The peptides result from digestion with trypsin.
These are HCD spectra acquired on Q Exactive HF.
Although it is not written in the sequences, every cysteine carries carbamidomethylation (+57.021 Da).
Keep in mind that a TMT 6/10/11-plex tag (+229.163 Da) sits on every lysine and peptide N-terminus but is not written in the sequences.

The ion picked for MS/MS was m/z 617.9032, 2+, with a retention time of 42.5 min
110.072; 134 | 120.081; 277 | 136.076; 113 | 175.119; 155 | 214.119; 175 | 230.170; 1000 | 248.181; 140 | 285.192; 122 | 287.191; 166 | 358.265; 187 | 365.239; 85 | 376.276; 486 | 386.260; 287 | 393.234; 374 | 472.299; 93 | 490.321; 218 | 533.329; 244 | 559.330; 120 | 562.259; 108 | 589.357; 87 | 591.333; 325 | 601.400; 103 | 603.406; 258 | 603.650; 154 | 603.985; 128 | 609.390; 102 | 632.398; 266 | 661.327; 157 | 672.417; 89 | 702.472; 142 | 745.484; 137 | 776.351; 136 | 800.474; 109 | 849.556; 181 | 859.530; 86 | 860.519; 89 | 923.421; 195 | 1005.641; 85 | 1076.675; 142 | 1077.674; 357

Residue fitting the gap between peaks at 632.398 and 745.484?
The residue matching the gap of 113.086 is leucine or isoleucine (L/I), residue mass 113.084.

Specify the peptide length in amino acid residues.
7 residues long.

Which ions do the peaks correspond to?
* 376.276 = y1
* 490.321 = y2
* 603.406 = y3
* 702.472 = y4
* 287.191 = b1
* 386.260 = b2
* 533.329 = b3
* 632.398 = b4
* 745.484 = b5
* 859.530 = b6
* 358.265 = a2
* 609.390 = parent-17^2
* 120.081 = immonium F
* 230.170 = cleaved tag

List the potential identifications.
GVFVLNK 0.99

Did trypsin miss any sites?
No missed sites.